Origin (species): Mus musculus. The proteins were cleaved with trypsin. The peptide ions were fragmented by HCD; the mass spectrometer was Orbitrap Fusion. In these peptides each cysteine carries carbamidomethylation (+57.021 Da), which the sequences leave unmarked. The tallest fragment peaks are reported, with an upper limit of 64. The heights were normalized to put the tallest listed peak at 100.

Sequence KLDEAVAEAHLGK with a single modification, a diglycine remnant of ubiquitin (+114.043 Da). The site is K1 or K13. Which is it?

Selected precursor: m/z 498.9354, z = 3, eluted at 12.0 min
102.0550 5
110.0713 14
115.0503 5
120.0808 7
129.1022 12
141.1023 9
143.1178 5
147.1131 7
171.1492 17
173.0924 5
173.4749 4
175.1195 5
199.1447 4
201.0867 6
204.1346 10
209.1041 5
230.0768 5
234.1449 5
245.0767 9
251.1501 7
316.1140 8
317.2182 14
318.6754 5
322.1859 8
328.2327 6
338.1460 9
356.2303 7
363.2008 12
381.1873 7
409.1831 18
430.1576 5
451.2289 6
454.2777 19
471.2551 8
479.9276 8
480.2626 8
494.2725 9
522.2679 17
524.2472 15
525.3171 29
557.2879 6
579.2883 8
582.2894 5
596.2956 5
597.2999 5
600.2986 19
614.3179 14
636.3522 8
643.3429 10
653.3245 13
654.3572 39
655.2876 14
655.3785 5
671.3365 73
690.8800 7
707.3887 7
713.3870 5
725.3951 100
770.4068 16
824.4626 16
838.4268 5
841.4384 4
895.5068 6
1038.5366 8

Evidence: y6 at 654.3572, b5 at 671.3365 and y7 at 725.3951. Fits K1. Does not fit K13. The residue carrying it is K1: K[GG]LDEAVAEAHLGK.

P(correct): 99%
Peak identities:
102.0550 Imm-E
110.0713 Imm-H
129.1022 y1-H2O
147.1131 y1
173.0924 internal-EA-CO
201.0867 internal-EA
204.1346 y2
209.1041 internal-AH
245.0767 internal-DE
251.1501 internal-HL
316.1140 internal-DEA
317.2182 y3
318.6754 y6-H2O^2+
322.1859 internal-AHL
328.2327 a2
338.1460 internal-EAH
356.2303 b2
363.2008 y7^2+
409.1831 internal-AEAH
451.2289 internal-EAHL
454.2777 y4
471.2551 b3
525.3171 y5
582.2894 b4-H2O
600.2986 b4
636.3522 y6-H2O
643.3429 a5
653.3245 b5-H2O
654.3572 y6
671.3365 b5
707.3887 y7-H2O
725.3951 y7
770.4068 b6
824.4626 y8
841.4384 b7
895.5068 y9